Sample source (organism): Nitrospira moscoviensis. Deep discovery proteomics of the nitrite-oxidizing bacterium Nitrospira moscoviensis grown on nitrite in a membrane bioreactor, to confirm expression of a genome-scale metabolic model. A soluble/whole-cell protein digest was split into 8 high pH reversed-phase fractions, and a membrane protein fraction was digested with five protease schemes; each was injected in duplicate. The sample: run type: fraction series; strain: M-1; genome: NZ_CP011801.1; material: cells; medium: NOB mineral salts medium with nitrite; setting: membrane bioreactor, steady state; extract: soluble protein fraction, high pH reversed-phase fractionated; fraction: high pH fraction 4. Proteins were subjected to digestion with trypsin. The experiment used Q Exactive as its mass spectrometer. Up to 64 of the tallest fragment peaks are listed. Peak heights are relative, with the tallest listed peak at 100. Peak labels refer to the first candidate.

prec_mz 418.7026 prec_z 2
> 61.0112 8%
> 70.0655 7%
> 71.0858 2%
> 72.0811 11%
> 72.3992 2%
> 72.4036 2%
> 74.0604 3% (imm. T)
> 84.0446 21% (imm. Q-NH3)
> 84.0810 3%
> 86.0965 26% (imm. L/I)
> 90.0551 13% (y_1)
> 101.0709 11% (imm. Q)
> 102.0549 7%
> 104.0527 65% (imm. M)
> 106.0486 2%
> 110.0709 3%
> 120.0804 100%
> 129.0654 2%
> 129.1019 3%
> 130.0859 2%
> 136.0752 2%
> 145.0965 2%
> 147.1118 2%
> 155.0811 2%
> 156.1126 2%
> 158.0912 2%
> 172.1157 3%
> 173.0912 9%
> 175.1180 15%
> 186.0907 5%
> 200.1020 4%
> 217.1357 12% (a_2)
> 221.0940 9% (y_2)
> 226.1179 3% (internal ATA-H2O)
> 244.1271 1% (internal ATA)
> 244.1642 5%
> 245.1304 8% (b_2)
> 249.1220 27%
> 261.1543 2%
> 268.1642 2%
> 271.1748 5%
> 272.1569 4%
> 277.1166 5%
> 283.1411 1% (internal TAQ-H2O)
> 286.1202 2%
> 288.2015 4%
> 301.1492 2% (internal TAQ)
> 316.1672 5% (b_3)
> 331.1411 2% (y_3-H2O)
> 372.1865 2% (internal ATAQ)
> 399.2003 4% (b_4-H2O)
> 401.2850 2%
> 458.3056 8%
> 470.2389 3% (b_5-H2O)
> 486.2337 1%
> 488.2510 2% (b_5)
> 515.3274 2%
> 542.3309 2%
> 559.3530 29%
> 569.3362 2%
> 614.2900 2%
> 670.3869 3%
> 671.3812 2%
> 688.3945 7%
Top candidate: MLATAQMA (confident, 98%)
Mods: none | Calculated mass: 835.3932 Da | Explained intensity: 38% | Bond coverage: 5 of 7 | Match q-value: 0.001 | Protein: Adenylate kinase (adk, A0A0K2G9N7) | Protein positions: 211-218 | Precursor neutral mass: 835.391 Da | Residues whose order the peaks leave open: M1-L2, T4-A5
Another precursor seems to contribute: FETGLIR [z=2] - 175.1180: y_1 | 277.1166: b_2 | 288.2015: y_2 | 401.2850: y_3 | 458.3056: y_4 | 559.3530: y_5 | 688.3945: y_6